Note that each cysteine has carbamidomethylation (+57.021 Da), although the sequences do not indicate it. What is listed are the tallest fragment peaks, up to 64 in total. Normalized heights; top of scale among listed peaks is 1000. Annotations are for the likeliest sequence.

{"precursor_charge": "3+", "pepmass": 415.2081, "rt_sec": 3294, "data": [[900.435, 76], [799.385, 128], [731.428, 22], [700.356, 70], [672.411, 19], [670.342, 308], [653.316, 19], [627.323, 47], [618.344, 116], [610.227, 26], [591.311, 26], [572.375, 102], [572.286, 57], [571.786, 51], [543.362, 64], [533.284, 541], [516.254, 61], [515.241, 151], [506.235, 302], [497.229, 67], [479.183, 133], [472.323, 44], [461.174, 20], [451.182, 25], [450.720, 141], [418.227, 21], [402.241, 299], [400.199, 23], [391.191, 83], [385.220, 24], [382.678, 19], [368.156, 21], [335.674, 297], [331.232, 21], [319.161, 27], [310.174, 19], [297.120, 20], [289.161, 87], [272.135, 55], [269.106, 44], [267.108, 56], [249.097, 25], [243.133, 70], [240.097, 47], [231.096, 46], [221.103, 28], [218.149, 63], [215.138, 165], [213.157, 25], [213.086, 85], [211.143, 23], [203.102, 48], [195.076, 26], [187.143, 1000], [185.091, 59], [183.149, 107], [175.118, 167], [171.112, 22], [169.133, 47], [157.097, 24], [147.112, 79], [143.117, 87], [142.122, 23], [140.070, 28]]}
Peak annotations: 175.118 -> y1 | 187.143 -> a2 | 203.102 -> internal ET-CO | 213.086 -> internal ET-H2O | 215.138 -> b2 | 231.096 -> internal ET | 243.133 -> internal LE | 249.097 -> internal EH-H2O | 267.108 -> internal EH | 269.106 -> internal HM | 272.135 -> y2-NH3 | 289.161 -> y2 | 335.674 -> y5^2 | 368.156 -> internal TEH | 385.220 -> y3-NH3 | 391.191 -> y6-H2O^2 | 400.199 -> y6^2 | 402.241 -> y3 | 450.720 -> y7^2 | 506.235 -> y8-H2O^2 | 515.241 -> y8^2 | 516.254 -> y4-NH3 | 533.284 -> y4 | 571.786 -> y9^2 | 572.286 -> y9^2 isotope | 653.316 -> y5-NH3 | 670.342 -> y5 | 799.385 -> y6 | 900.435 -> y7
Matches:
  TLETEHMLNR: very strong
Theoretical neutral mass: 1242.6027 Da
Error: -0.2 ppm
Share of listed intensity explained: 74%
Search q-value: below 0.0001
Measured neutral mass: 1242.602 Da
Order not shown by the fragments: none

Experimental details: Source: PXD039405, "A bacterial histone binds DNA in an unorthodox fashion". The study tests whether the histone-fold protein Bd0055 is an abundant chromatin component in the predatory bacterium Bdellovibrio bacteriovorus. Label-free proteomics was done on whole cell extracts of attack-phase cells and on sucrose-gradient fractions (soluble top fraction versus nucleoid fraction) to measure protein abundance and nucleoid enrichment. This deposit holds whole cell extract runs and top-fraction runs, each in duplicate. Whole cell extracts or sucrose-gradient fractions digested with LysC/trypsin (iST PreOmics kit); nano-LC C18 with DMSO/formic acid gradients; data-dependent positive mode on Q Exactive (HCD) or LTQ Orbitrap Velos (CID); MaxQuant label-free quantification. Proteins were digested with trypsin. Fragmentation type: HCD.